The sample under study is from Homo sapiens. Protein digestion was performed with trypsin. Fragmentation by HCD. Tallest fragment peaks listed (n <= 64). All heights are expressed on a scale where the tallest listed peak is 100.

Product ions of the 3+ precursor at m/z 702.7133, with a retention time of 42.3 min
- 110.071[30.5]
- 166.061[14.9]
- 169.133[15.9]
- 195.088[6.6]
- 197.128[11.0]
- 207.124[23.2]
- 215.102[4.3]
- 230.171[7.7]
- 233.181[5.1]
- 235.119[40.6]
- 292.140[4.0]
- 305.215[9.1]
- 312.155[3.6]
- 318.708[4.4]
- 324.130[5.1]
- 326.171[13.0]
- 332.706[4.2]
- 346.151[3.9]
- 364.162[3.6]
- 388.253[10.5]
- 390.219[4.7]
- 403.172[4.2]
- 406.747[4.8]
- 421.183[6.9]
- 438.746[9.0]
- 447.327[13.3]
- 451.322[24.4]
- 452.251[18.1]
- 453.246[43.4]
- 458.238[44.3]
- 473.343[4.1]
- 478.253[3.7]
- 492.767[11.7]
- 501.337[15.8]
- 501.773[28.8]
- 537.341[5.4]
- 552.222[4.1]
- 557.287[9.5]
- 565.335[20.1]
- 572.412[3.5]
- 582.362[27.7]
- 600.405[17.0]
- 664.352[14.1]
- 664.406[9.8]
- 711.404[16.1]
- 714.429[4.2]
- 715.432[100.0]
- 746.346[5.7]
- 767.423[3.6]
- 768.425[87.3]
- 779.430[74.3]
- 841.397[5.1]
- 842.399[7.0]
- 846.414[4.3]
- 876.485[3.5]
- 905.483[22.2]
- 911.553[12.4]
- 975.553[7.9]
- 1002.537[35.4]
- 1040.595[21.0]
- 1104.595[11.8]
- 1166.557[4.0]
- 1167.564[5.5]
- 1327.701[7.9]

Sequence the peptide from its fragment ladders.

The neutral mass is 2105.118 Da for the 3+ precursor at m/z 702.7133.

y fragments, read from the C-terminus, starting with one water and one proton (19.018):
y1 451.322: +432.304 = K(+304.21)
y2 582.362: +131.040 = M
y3 711.404: +129.042 = E
y4 768.425: +57.021 = G
y5 905.483: +137.058 = H
y6 1002.537: +97.054 = P
y? 1327.701: +325.164 = a gap that this step does not resolve
Last y -> MH+ (whole peptide): 778.42 = a gap that this step does not resolve

The b ladder begins at 1.007 (a proton) and is read from the N-terminus:
b1 452.251: +451.244 = M(+15.99) with the terminal +304.21
b2 565.335: +113.084 = L/I
b3 664.406: +99.071 = V
b4 779.430: +115.024 = D
b5 876.485: +97.055 = P
b6 975.553: +99.068 = V
b7 1104.595: +129.042 = E

(+304.21)-M(+15.99)IVDPVEPHGEMK(+304.21), calculated mass 2105.115 Da, is the peptide that was matched. The masses do not tell L from I, so that choice is not read from the ladders.

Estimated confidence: confident, 99%
Peak annotations:
715.432: b4-CH4SO
768.425: y4
779.430: b4
453.246: y5++
235.119: int PH
1002.537: y6
110.071: H immonium
501.773: y6++
582.362: y2
451.322: y1
207.124: int PH-CO
905.483: y5
1040.595: b7-CH4SO
565.335: b2
452.251: b1
600.405: b3-CH4SO
711.404: y3
169.133: int PV-CO
501.337: b2-CH4SO
664.352: y9++
326.171: int PVE
911.553: b6-CH4SO
1104.595: b7
492.767: y6-H2O++
197.128: int PV
664.406: b3
557.287: y7-H2O++
305.215: cleaved tag
975.553: b6
1327.701: y9
421.183: int EPHG
195.088: int HG
537.341: a2
324.130: int HGE
215.102: int VD
552.222: int PHGEM
292.140: int PHG
346.151: int EPH-H2O
364.162: int EPH
312.155: int VDP
876.485: b5